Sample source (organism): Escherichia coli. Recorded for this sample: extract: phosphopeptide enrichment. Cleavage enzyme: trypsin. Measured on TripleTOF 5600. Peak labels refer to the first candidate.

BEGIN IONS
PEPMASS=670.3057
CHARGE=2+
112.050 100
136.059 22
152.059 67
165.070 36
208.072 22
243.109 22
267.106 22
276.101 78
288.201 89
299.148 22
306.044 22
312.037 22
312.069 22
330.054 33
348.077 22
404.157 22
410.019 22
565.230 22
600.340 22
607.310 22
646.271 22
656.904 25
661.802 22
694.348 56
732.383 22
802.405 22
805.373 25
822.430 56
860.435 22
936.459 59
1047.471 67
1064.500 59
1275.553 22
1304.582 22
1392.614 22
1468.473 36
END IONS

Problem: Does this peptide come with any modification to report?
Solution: Yes, record oxidation on M1.

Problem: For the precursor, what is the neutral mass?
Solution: A neutral mass of 1338.597 Da follows from (m/z − 1.00728) × 2.

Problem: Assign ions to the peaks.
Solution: y2 = 288.201, y5 = 607.310, y6 = 694.348, y8 = 936.459, y9 = 1064.500, b2 = 276.101, b3 = 404.157, b5 = 646.271, y7-NH3 = 805.373, y9-NH3 = 1047.471, parent-NH3++ = 661.802, int QN = 243.109

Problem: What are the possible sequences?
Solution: M(ox)QQNQSGFDLR - 0.99

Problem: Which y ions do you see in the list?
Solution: y2, y5, y6, y8 and y9.